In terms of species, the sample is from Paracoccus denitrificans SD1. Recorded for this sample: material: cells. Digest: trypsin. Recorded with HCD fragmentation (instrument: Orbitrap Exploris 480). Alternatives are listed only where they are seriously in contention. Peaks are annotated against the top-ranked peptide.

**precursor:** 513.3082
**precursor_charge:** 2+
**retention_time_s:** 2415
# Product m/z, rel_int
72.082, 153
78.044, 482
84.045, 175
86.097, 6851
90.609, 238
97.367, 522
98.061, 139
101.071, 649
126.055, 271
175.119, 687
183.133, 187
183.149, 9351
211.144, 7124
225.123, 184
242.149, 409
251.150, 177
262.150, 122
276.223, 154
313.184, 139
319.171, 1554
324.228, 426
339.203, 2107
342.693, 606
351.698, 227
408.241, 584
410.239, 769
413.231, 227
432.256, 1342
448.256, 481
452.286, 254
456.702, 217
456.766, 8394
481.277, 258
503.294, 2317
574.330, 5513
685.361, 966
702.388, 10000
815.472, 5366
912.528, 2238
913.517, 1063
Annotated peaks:
| m/z | ion |
|---|---|
| 175.119 | y1 |
| 262.150 | y2 |
| 319.171 | y3 |
| 432.256 | y4 |
| 503.294 | y5 |
| 574.330 | y6 |
| 702.388 | y7 |
| 351.698 | y7(2+) |
| 815.472 | y8 |
| 408.241 | y8(2+) |
| 912.528 | y9 |
| 456.766 | y9(2+) |
| 211.144 | b2 |
| 324.228 | b3 |
| 452.286 | b4 |
| 685.361 | y7-17 |
| 342.693 | y7-18(2+) |
| 448.256 | y9-17(2+) |
| 183.149 | a2 |
| 242.149 | int. IQ |
| 313.184 | int. IQA |
| 339.203 | int. PIQ |
| 410.239 | int. PIQA |
| 481.277 | int. PIQAA |
| 84.045 | imm Q-17 |
| 86.097 | imm L/I |
| 101.071 | imm Q |
Ranking:
#1 IPIQAAIGSR	firm, 99%
Formula: C45H80N14O13 | Mass error: -1.1 ppm | Intensity explained: 94% | Backbone bonds with an ion: 9 of 9 | From protein: Elongation factor 4 (lepA, A1BAD7) | Position in protein: 544-553 | Taxon: Paracoccus denitrificans | Precursor neutral mass: 1024.602 Da | Stretches of unproven order: none